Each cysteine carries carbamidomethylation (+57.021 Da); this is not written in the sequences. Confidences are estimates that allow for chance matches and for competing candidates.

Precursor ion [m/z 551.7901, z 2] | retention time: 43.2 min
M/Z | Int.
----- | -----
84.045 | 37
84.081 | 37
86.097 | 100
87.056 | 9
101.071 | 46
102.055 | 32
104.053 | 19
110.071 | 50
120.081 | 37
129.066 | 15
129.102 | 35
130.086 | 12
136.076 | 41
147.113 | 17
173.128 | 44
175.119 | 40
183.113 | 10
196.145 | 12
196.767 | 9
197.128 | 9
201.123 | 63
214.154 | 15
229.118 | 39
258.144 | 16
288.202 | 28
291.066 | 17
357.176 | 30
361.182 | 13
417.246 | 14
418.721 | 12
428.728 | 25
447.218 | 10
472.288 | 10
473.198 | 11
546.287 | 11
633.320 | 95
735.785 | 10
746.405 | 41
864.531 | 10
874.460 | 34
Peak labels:
  84.05 Imm-E-H2O
  86.10 Imm-L/I
  101.07 Imm-Q
  102.06 Imm-E
  175.12 y1
  201.12 a2
  229.12 b2
  288.20 y2
  357.18 b3
  417.25 y3
  428.73 y7-H2O++
  546.29 y4
  633.32 y5
  746.41 y6
  874.46 y7
Peptide: VEQISEELR
Est. probability: 99%
Chemical formula: C46H79N13O18
Calculated mass: 1101.5666 Da
Error: -0.9 ppm
Matched intensity: 57%
Cleavages seen: 7 of 8
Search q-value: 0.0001
Residues whose order the peaks leave open: V1-E2

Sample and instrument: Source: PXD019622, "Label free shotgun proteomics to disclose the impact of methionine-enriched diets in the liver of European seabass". Sample organism: Dicentrarchus labrax. The sample: material: liver; time: 85 days of feeding. Digestion was done with trypsin. Spectrometer: Q Exactive.